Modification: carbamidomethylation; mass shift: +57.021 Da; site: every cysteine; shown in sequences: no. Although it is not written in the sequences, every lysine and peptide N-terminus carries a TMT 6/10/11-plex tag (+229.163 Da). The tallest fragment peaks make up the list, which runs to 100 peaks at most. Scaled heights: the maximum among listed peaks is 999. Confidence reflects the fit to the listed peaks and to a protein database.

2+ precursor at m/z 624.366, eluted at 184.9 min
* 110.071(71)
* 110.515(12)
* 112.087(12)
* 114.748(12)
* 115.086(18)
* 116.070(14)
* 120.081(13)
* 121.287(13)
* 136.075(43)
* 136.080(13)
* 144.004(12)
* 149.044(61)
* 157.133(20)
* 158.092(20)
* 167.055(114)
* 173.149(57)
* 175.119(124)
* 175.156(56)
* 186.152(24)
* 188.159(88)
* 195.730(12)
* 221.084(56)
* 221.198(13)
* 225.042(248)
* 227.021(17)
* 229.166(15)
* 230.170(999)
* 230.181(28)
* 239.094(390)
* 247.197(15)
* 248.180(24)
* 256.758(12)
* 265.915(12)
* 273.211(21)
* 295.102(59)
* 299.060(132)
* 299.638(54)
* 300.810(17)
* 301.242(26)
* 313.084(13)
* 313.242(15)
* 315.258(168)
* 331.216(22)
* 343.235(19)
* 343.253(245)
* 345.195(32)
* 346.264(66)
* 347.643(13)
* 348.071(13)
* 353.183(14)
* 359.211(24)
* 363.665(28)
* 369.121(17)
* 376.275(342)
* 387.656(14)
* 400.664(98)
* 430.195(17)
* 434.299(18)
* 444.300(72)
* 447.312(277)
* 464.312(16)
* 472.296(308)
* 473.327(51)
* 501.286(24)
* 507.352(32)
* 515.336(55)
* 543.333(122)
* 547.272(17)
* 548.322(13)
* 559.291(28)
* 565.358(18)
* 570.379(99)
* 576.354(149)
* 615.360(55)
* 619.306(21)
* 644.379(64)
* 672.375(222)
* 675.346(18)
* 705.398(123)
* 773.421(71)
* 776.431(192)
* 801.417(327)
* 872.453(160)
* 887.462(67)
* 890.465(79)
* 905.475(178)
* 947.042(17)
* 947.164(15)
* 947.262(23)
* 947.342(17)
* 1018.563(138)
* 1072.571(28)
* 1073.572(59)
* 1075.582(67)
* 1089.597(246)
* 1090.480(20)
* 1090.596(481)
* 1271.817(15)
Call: LEAEEAK [0.99]
Modifications: only the fixed ones; Calculated monoisotopic mass: 1246.7175 Da; Explained intensity: 52%; Bond coverage: 6 of 6; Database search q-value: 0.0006; Species: Chlamydomonas reinhardtii; Precursor neutral mass: 1246.717 Da; Residues the ladder does not order: none
Assignments:
| m/z | ion |
|---|---|
| 230.170 | whole tag |
| 376.275 | y1+ |
| 801.417 | b5+ |
| 472.296 | b2+ |
| 447.312 | y2+ |
| 343.253 | b1+ |
| 672.375 | b4+ |
| 776.431 | y5+ |
| 905.475 | y6+ |
| 315.258 | a1+ |
| 872.453 | b6+ |
| 576.354 | y3+ |
| 705.398 | y4+ |
| 543.333 | b3+ |
| 444.300 | a2+ |
| 773.421 | a5+ |
| 887.462 | y6-H2O+ |
| 644.379 | a4+ |
| 615.360 | parent-H2O++ |
| 515.336 | a3+ |

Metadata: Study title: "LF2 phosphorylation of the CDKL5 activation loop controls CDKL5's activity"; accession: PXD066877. Sampled organism(s): Chlamydomonas reinhardtii. Sample conditions: method: TMT 6-plex, Q Exactive Plus. Digestion of the proteins employed trypsin. Precursors were fragmented using HCD.